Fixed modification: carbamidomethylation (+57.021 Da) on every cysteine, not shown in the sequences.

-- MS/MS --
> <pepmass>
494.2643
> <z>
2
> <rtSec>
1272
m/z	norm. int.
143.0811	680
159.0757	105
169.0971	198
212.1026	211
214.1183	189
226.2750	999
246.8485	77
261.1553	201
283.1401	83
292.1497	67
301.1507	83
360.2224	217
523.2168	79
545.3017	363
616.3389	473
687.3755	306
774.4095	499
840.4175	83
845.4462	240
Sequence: AAASAAGQVGGK
Confidence: 99%
Modifications: none
Formula: C40H70N14O15
Calculated monoisotopic mass: 986.5145 Da
Error: -0.5 ppm
Intensity explained: 67%
Bonds covered: 7 of 11
Species: Chlamydomonas reinhardtii
Neutral mass: 986.514 Da
Order not fixed by the main ion series: G7-Q8, G10-K12
Fragment annotation: 143.0811 is b2; 159.0757 is internal AS; 214.1183 is b3; 261.1553 is y3; 283.1401 is b4-H2O; 301.1507 is b4; 360.2224 is y4; 545.3017 is y6; 616.3389 is y7; 687.3755 is y8; 774.4095 is y9; 845.4462 is y10

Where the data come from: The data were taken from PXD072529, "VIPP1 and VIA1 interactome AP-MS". Organisms in this study: Synechocystis sp. PCC 6803 and Chlamydomonas reinhardtii. Conditions of this sample: extract: co-immunoprecipitation eluate, in-gel trypsin digest. Cleaved with trypsin. Precursor fragmentation: HCD.